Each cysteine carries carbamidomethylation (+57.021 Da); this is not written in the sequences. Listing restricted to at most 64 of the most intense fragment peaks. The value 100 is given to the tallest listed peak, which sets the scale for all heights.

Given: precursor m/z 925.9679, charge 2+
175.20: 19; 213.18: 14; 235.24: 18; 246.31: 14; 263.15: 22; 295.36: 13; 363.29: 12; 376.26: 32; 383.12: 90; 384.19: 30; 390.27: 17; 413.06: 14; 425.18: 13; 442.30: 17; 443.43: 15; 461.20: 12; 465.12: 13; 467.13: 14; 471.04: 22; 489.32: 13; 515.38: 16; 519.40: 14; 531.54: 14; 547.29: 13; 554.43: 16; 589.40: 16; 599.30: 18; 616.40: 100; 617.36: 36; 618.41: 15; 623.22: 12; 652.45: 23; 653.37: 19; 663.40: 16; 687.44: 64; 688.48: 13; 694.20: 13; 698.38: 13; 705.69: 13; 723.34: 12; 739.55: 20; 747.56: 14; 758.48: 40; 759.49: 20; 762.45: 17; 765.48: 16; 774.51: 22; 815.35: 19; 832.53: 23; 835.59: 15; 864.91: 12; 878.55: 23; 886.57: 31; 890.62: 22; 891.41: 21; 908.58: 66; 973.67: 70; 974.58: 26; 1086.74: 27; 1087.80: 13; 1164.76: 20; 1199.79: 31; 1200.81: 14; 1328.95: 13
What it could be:
* DFLFELLSQAAPSGAER: 99%
PTMs: none; Monoisotopic mass: 1849.9210 Da; Mass error: +0.1 ppm; Bond coverage: 11 of 16; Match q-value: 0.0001; From protein: Endoglucanase, putative (DR_0229, Q9RXS7); Residues: 33-49; Species: Deinococcus radiodurans; Neutral mass: 1849.921 Da; Order not fixed by the main ion series: D1-F2, F4-E5, S13-E16
Identified fragments: [(175.20, "y1"), (519.40, "y5"), (616.40, "y6"), (687.44, "y7"), (758.48, "y8"), (886.57, "y9"), (973.67, "y10"), (1086.74, "y11"), (1199.79, "y12"), (263.15, "b2"), (376.26, "b3"), (652.45, "b5"), (765.48, "b6"), (878.55, "b7"), (1164.76, "b10"), (747.56, "b6-H2O"), (235.24, "a2"), (617.36, "y6+i"), (688.48, "y7+i"), (759.49, "y8+i"), (974.58, "y10+i"), (1087.80, "y11+i"), (1200.81, "y12+i")]

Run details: Digestion of the proteins employed trypsin. How were the ions fragmented? By HCD. Low-resolution MS/MS; allow 0.5 m/z on fragment masses.